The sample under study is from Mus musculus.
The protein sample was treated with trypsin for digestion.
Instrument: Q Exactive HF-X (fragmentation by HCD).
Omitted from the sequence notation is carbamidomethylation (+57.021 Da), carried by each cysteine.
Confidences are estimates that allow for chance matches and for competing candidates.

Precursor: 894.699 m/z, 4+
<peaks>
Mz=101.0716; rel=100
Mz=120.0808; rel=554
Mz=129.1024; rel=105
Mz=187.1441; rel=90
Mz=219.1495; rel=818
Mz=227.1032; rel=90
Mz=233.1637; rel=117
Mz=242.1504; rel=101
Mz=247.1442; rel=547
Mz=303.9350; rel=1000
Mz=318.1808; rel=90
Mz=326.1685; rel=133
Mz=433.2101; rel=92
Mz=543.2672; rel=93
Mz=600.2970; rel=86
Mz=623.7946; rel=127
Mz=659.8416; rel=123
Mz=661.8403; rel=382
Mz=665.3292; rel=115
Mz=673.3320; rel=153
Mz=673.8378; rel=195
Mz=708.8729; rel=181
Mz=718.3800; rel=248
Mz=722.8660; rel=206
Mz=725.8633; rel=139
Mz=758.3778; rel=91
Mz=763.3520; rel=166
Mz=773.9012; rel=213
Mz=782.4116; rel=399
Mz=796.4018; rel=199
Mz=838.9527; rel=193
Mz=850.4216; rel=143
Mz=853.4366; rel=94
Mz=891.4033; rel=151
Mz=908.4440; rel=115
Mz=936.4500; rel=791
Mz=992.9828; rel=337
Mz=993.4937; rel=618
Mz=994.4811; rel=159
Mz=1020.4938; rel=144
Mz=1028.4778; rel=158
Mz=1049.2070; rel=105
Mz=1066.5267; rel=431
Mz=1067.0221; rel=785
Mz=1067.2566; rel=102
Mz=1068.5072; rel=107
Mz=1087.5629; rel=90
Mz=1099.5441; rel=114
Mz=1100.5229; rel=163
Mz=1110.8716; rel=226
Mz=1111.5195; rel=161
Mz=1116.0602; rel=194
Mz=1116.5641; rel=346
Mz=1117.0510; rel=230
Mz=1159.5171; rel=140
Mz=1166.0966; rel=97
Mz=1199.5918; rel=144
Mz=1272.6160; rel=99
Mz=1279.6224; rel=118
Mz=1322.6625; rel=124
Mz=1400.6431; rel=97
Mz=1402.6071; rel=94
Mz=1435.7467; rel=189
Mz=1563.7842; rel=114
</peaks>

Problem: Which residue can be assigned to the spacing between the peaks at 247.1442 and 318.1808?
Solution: The gap is 71.0366, which matches alanine (A), residue mass 71.0371.

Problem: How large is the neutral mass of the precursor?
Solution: It is 3574.767 Da, since (m/z − 1.00728) × 4 gives that value.

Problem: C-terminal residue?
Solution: R, arginine.

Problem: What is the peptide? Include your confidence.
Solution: FVADSKDKEPEVVFIGDSLVQLMHQCEIWR
Confidence: very high
Next best: n/a

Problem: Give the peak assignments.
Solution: imm Q 101.0716 | imm F 120.0808 | a2 219.1495 | EP internal 227.1032 | QL internal 242.1504 | b2 247.1442 | b3 318.1808 | PEV internal 326.1685 | b4 433.2101 | b11²⁺ 623.7946 | b12²⁺ 673.3320 | b12²⁺ isotope 673.8378 | b13²⁺ 722.8660 | b7 763.3520 | b14²⁺ 796.4018 | y13²⁺ 850.4216 | y6 891.4033 | y15²⁺ 936.4500 | y16²⁺ 992.9828 | b9 1020.4938 | y7 1028.4778 | y17²⁺ 1066.5267 | y17²⁺ isotope 1067.0221 | b10-H2O 1099.5441 | b10-NH3 1100.5229 | y18²⁺ 1116.0602 | y18²⁺ isotope 1116.5641 | y8 1159.5171 | y9 1272.6160 | y10 1400.6431 | y26-NH3²⁺ 1563.7842

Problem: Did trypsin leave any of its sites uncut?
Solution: No cut occurred after K6 and K8, so the count is 2.

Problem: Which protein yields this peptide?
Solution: Platelet-activating factor acetylhydrolase IB subunit alpha1 (Pafah1b3, Q61205), residues 31 to 60.